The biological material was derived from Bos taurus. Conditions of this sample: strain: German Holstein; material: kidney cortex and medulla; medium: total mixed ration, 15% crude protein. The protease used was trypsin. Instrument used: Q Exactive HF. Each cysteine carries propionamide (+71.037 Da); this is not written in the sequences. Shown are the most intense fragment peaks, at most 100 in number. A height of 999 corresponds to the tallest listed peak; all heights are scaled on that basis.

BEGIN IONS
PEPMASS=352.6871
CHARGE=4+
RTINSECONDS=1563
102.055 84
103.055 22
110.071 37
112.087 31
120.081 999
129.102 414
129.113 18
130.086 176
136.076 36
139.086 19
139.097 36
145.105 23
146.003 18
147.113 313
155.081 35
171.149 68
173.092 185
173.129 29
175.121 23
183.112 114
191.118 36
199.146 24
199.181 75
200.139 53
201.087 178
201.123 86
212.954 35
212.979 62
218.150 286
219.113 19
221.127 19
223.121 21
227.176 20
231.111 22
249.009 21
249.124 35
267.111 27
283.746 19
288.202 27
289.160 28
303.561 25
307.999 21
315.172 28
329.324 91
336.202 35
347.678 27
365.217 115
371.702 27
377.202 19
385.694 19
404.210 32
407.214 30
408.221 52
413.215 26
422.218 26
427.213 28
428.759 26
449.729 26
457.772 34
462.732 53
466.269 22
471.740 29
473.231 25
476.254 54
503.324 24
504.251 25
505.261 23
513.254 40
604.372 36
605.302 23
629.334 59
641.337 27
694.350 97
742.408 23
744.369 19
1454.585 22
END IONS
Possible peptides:
* AEVKEHFTTFAK - very strong, 99%
Modified residues: none; Theoretical neutral mass: 1406.7194 Da; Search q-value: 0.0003; Observed mass: 1406.719 Da; Residues whose order the peaks leave open: A1-E2, V3-H6, F7-T8
What each peak is: y_1 (147.113) | y_2 (218.150) | y_3 (365.217) | y_3²⁺ (183.112) | y_4 (466.269) | b_2 (201.087) | b_6 (694.350) | b_6²⁺ (347.678) | b_8²⁺ (471.740) | y_1-H2O (129.102) | y_1-NH3 (130.086) | y_2-H2O (200.139) | y_2-NH3 (201.123) | b_8-H2O²⁺ (462.732) | b_9-H2O²⁺ (513.254) | a_2 (173.092) | FA-CO internal (191.118) | FA internal (219.113) | FT-CO internal (221.127) | FT-H2O internal (231.111) | FT internal (249.124) | EH internal (267.111) | Imm-E (102.055) | Imm-H (110.071) | Imm-F (120.081)